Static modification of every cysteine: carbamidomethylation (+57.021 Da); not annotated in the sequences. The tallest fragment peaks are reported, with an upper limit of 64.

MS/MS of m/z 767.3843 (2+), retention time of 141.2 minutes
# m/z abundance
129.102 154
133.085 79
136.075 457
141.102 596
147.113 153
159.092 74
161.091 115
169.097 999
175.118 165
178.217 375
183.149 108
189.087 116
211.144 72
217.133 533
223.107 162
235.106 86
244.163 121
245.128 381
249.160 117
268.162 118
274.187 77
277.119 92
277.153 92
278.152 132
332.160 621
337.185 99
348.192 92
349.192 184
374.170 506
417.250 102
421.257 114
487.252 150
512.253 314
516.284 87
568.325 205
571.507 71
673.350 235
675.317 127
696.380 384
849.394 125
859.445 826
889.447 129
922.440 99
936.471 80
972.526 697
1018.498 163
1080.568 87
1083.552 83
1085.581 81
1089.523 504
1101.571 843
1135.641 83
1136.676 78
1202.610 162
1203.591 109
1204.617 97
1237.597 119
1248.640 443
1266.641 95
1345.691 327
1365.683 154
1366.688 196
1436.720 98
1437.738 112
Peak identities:
147.113: y1
278.152: y2
349.192: y3
512.253: y4
675.317: y5
889.447: y7
1018.498: y8
1089.523: y9
1202.610: y10
1365.683: y11
1436.720: y12
169.097: b2
332.160: b3
516.284: b5
859.445: b8
129.102: y1-H2O
141.102: a2
348.192: internal AYL
136.075: imm Y
1366.688: y11 iso1
Matches:
1. PAYLAETLYYAMK (firm)
Elemental formula: C73H108N14O20S
Intensity explained: 43%
Cleavages seen: 11 of 12
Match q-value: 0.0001
Protein's organism: Homo sapiens
Peptide ends: one end was not made by the enzyme

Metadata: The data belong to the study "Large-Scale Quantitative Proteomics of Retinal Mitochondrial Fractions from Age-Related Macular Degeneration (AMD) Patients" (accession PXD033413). organism=Homo sapiens. enzyme=trypsin. Spectrometer: Orbitrap Fusion Lumos.